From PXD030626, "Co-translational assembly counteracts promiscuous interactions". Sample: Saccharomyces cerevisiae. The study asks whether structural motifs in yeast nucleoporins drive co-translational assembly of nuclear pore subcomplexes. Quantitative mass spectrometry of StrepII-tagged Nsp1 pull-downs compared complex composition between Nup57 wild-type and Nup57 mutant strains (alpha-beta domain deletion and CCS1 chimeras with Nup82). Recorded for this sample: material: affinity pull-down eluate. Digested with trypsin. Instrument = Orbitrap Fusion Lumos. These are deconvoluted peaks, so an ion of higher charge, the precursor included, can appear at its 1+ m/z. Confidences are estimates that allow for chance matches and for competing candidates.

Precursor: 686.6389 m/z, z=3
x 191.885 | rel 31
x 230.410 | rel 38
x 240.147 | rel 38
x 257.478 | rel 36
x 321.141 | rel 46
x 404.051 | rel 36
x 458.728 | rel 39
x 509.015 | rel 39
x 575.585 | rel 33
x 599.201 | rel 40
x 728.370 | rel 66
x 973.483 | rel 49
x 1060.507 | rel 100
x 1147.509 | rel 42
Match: QNNNNNNANSGTSPHAEFK, 60%
Matched peaks:
| m/z | ion |
|---|---|
| 458.728 | y8²⁺ |
| 728.370 | y6 |
| 973.483 | y9 |
| 1060.507 | y10 |